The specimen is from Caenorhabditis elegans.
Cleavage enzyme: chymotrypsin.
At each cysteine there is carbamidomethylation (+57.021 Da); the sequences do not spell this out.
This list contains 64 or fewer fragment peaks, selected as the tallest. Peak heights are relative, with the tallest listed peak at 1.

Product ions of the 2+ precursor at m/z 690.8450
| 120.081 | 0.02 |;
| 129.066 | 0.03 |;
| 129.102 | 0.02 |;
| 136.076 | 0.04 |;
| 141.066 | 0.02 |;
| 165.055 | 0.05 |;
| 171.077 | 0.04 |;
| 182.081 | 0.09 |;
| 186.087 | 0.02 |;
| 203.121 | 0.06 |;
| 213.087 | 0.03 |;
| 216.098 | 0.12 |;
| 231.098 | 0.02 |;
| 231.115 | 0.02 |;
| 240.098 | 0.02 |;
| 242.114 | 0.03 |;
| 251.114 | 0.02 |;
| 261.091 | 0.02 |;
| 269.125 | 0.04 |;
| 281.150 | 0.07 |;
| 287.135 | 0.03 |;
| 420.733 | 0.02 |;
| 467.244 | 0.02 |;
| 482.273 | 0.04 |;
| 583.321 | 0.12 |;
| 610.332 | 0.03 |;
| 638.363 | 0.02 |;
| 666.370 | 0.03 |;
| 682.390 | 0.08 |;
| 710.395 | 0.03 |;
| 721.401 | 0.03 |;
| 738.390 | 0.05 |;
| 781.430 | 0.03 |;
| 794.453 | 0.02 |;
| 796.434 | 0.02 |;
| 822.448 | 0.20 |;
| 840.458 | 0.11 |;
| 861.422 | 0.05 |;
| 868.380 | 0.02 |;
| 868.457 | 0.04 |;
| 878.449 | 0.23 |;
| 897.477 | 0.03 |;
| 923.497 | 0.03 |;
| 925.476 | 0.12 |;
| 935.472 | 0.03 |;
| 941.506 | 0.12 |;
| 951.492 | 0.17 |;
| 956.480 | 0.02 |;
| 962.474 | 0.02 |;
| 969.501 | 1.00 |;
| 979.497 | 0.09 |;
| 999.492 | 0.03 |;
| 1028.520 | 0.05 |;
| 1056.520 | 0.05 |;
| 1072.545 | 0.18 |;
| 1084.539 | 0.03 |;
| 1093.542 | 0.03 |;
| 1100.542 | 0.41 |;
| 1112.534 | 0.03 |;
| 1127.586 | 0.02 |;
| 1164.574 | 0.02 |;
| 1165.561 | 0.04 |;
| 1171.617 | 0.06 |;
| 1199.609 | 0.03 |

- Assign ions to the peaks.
  y1 +Y = 182.081, y2 +V = 281.150, b5 = 583.321, b6 +V = 682.390, b8 +GT = 840.458, b8++ = 420.733, b9 +E = 969.501, b10 +M = 1100.542, b11 +V = 1199.609, y10-H2O = 1164.574, y10-NH3 = 1165.561, b7-H2O = 721.401, b8-H2O = 822.448, b9-H2O = 951.492, a9 = 941.506, a10 = 1072.545, a11 = 1171.617, int MV-CO = 203.121, int TE-H2O = 213.087, int TE = 231.098, int MV = 231.115, int EM = 261.091, int PRLD = 482.273, int PRLDVG = 638.363, imm. Y = 136.076

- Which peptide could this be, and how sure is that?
  TPRLDVGTEMVY
Probability correct: 99%

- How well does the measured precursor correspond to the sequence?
  Theoretical m/z 690.8450; mass error 0.0 ppm.

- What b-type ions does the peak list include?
  b5, b6, b8, b9, b10 and b11.

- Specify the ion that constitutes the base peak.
  It is b9 at m/z 969.501: the first 9 residues (TPRLDVGTE), charge 1+.